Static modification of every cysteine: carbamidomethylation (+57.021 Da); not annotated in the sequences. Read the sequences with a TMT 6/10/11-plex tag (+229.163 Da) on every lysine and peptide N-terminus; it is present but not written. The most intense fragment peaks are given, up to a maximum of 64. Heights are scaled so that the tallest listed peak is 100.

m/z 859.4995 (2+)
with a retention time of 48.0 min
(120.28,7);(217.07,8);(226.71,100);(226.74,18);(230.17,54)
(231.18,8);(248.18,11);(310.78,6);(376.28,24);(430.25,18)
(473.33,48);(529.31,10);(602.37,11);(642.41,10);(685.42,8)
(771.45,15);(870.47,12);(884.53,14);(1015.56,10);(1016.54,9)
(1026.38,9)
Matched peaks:
ion	m/z
whole tag	230.17
whole tag M+1	231.18
y1	376.28
b2	430.25
y2	473.33
b3	529.31
b4	642.41
y4-H2O	685.42
b5	771.45
b6	884.53
b7	1015.56
Match: AEVLELMMVPK
Estimated probability: 99%
Runners-up: none in contention
Theoretical neutral mass: 1716.9924 Da; Backbone bonds with an ion: 8 of 10

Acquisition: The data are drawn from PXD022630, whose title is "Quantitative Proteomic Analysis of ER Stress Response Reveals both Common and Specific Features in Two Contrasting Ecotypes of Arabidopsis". In terms of species, the sample is from Arabidopsis thaliana. Sample conditions: material: whole seedlings. Protease used: trypsin. Peptides were fragmented with HCD and the spectra were recorded on Q Exactive.